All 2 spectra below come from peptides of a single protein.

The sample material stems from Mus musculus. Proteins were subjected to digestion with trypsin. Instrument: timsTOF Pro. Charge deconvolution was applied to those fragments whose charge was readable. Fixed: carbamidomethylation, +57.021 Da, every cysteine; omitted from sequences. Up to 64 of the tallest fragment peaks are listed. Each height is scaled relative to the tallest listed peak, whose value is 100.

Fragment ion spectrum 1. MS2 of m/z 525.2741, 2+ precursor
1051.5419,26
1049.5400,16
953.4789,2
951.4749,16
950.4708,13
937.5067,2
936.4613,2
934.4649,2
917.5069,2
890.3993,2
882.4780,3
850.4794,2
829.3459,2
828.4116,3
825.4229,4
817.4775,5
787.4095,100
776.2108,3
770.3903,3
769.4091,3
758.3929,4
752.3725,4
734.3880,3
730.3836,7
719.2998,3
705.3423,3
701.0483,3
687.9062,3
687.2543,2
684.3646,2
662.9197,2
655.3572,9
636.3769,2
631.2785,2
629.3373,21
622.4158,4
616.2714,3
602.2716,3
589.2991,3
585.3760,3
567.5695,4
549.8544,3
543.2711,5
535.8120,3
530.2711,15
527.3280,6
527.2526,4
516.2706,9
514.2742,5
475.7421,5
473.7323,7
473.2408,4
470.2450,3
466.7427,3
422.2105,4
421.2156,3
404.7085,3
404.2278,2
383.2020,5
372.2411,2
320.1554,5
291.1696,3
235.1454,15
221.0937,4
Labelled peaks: y7 787.4095, y5 629.3373, precursor 1049.5400, y8 13C 951.4749, y4 530.2711, a2 235.1454, y8 950.4708, precursor-H2O^2 516.2706, y6 730.3836, y3 383.2020, y8^2 475.7421, b3 320.1554, int(YG) 221.0937, y7-NH3 770.3903, y7-H2O 769.4091, y8-H2O^2 466.7427
Top hit: VYGTVFHIN
ID confidence: near certain

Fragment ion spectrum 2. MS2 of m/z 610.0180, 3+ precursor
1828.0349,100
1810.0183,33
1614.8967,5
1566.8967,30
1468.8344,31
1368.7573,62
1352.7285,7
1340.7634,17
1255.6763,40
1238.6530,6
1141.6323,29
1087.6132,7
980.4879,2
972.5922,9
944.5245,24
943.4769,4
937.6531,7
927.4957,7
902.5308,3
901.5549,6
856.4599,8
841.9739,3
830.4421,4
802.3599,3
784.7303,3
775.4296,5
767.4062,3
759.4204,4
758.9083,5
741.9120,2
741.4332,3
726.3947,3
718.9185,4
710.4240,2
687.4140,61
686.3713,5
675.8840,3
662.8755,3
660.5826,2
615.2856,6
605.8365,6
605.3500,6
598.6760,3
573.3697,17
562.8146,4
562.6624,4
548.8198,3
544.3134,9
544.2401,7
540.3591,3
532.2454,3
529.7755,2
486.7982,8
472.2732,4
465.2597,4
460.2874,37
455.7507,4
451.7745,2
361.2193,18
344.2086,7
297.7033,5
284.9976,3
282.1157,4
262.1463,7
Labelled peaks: precursor 1828.0349, b12 1368.7573, y6 687.4140, b11 1255.6763, y4 460.2874, b14 1566.8967, b10 1141.6323, y3 361.2193, y5 573.3697, a12 1340.7634, y9^2 544.3134, y8 972.5922, y8^2 486.7982, b8 856.4599, b9 927.4957, int(PSLMD) 544.2401, y2 262.1463, y6^2 344.2086, y9 1087.6132, int(PSLMDA) 615.2856, y7 901.5549, b11-NH3 1238.6530, b14-NH3^2 775.4296, b7 741.4332, int(MDAK[+86.0368]) 532.2454, b12-H2O^2 675.8840, y15-NH3^2 841.9739
Top hit: KLAPSLMDAK[+86.0368]NLVVSR
ID confidence: very likely

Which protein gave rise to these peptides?
Glycine N-acyltransferase-like protein Keg1 (Keg1, Q9DCY0).

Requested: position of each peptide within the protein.
VYGTVFHIN (27-35), KLAPSLMDAKNLVVSR (141-156).

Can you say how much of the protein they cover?
Of 295 residues, they cover 25 (8%).